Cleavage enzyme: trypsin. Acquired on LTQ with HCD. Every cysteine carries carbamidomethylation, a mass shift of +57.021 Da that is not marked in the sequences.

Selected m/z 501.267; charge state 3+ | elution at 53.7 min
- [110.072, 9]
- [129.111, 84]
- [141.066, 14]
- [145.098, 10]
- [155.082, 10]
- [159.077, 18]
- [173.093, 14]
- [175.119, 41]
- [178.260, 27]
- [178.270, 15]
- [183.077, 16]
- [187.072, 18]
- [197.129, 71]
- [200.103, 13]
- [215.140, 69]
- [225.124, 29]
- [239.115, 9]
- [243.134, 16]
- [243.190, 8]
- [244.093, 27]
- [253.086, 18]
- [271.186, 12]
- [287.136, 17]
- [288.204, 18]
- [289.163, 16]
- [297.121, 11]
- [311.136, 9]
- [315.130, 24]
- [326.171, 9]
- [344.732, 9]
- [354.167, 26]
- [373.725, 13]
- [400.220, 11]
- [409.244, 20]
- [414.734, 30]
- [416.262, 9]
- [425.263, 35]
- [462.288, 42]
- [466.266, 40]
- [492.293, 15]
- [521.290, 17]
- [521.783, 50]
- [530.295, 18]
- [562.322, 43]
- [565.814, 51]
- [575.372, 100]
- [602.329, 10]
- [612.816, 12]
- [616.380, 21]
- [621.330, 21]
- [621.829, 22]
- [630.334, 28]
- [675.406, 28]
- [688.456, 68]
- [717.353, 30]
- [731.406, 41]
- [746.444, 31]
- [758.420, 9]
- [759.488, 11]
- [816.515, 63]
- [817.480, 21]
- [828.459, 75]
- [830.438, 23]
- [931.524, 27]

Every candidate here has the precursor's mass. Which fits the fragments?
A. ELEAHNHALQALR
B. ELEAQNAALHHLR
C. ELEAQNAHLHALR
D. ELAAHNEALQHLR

(B)

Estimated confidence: 99%
Peak labels:
175.119 → y1 +R
288.204 → y2 +L
425.263 → y3 +H
562.322 → y4 +H
675.406 → y5 +L
746.444 → y6 +A
373.725 → y6 2+
817.480 → y7 +A
409.244 → y7 2+
931.524 → y8 +N
466.266 → y8 2+
530.295 → y9 2+ +Q
565.814 → y10 2+ +A
630.334 → y11 2+ +E
243.134 → b2 +EL
521.783 → y9-NH3 2+
621.330 → y11-H2O 2+
225.124 → b2-H2O
354.167 → b3-H2O
215.140 → a2
110.072 → imm H
621.829 → y11-H2O 2+ M+1